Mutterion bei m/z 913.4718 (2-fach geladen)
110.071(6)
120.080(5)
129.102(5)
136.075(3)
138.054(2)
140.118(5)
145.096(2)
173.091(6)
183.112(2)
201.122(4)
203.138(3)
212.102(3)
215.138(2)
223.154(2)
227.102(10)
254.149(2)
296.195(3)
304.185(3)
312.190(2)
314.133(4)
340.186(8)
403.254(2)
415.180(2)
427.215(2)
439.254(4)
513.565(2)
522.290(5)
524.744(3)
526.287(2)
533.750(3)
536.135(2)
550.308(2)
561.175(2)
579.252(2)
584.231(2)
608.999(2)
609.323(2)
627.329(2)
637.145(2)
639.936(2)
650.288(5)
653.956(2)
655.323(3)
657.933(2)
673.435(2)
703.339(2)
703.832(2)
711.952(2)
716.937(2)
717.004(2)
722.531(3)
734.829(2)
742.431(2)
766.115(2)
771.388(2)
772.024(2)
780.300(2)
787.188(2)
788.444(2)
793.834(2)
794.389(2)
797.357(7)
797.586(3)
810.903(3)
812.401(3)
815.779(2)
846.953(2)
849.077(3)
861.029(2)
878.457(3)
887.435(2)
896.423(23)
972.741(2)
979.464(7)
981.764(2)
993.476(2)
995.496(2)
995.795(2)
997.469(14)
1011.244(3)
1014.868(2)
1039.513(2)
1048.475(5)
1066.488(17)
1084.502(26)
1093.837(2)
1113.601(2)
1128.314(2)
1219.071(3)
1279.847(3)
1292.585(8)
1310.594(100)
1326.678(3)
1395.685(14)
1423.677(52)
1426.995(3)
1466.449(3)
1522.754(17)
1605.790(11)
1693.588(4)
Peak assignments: 110.071 (Imm-H), 120.080 (Imm-F), 145.096 (TA-CO internal), 173.091 (TA internal), 183.112 (VT-H2O internal), 201.122 (VT internal), 203.138 (y2), 212.102 (b2), 227.102 (PE internal), 304.185 (y3), 314.133 (SPE internal), 340.186 (PEI internal), 403.254 (y4), 415.180 (TSPE internal), 427.215 (SPEI internal), 439.254 (PEIV internal), 533.750 (b10-H2O^2+), 579.252 (b5), 650.288 (b6), 703.339 (b13-H2O^2+), 703.832 (b13-NH3^2+), 742.431 (y7), 797.357 (b7), 812.401 (b15^2+), 896.423 (b8), 979.464 (b9-H2O), 997.469 (b9), 1066.488 (b10-H2O), 1084.502 (b10), 1292.585 (b12-H2O), 1310.594 (b12), 1395.685 (a13), 1423.677 (b13), 1522.754 (b14), 1605.790 (b15-H2O)
Proposed peptide: NPETHAFVTSPEIVTAL
Est. probability: 0.99
Mods: none
Chemical formula: C82H128N20O27
Theoretical neutral mass: 1824.9258 Da
Precursor error: +1.8 ppm
Share of listed intensity explained: 71%
Bond coverage: 11 of 16
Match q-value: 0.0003

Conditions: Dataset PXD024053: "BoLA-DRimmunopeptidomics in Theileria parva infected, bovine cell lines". Sample species: Bos taurus. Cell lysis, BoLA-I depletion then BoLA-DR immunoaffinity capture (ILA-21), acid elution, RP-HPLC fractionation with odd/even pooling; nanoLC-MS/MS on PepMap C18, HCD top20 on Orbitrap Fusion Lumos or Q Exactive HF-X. Measurement was carried out with no protease digestion.